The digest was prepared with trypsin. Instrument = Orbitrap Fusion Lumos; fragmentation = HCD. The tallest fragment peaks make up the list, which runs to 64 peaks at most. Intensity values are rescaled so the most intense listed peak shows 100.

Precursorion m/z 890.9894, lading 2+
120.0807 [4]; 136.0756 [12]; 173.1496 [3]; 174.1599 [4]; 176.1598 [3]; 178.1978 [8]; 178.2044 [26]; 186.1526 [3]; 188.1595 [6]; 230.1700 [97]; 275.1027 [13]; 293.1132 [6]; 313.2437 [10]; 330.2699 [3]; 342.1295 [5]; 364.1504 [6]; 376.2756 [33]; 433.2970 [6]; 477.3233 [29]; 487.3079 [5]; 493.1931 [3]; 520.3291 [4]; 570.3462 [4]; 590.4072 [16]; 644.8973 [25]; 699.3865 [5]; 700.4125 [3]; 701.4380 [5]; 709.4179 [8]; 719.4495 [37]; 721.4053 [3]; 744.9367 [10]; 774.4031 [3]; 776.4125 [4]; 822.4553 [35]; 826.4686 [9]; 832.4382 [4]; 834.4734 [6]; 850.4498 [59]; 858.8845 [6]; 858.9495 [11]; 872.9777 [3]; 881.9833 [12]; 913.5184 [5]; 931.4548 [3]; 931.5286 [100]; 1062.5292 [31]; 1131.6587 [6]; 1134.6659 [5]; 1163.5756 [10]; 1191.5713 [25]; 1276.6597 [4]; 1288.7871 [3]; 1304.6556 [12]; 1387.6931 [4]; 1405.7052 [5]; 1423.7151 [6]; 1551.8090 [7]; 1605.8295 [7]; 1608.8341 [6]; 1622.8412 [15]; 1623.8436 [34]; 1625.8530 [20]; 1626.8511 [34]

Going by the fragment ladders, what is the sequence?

The precursor m/z of 890.9894 at charge 2+ translates to a neutral mass of 1779.964 Da.

The y-ion series, read from the C-terminus, with a start of 19.018 (water plus a proton):
y1 376.2756: +357.2578 = K(+229.16)
y2 477.3233: +101.0477 = T
y3 590.4072: +113.0839 = L/I
y4 719.4495: +129.0423 = E
y5 834.4734: +115.0239 = D
y6 931.5286: +97.0552 = P
y7 1288.7871: +357.2585 = K(+229.16)
Intact peptide (MH+) less the final y ion: 492.18 = unidentified residues

b series, N-terminal residue first, counted from a proton (1.007):
b2 293.1132: +292.1059 = a gap, perhaps E + Y
b3 364.1504: +71.0372 = A
b4 493.1931: +129.0427 = E
b5 850.4498: +357.2567 = K(+229.16)
b7 1062.5292: +212.0794 = a gap, perhaps D + P
b8 1191.5713: +129.0421 = E
b9 1304.6556: +113.0843 = L/I
b10 1405.7052: +101.0496 = T
Step from the last b ion to MH+ less water: 357.26 = K(+229.16)

Sequence with mass gaps: <292.1059>AEK(tmt)PDELTK(tmt). Any L could be I.

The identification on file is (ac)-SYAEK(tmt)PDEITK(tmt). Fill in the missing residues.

(ac)-SY weighs 292.106, for the gap of 292.1059.
Calculated mass 1779.966 Da; observed 1779.964 Da.

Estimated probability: 0.99
Marked peaks: 376.2756 = y1, 477.3233 = y2, 590.4072 = y3, 719.4495 = y4, 834.4734 = y5, 931.5286 = y6, 1288.7871 = y7, 644.8973 = y7 2+, 709.4179 = y8 2+, 744.9367 = y9 2+, 826.4686 = y10 2+, 293.1132 = b2, 364.1504 = b3, 493.1931 = b4, 850.4498 = b5, 1062.5292 = b7, 1191.5713 = b8, 1304.6556 = b9, 1405.7052 = b10, 701.4380 = y4-H2O, 913.5184 = y6-H2O, 700.4125 = y8-H2O 2+, 275.1027 = b2-H2O, 832.4382 = b5-H2O, 1387.6931 = b10-H2O, 822.4553 = a5, 1163.5756 = a8, 1276.6597 = a9, 881.9833 = precursor-H2O 2+, 342.1295 = int PDE, 487.3079 = int EK(tmt), 570.3462 = int K(tmt)PD, 699.3865 = int EK(tmt)PD, 721.4053 = int YAEK(tmt), 136.0756 = imm Y, 230.1700 = tag ion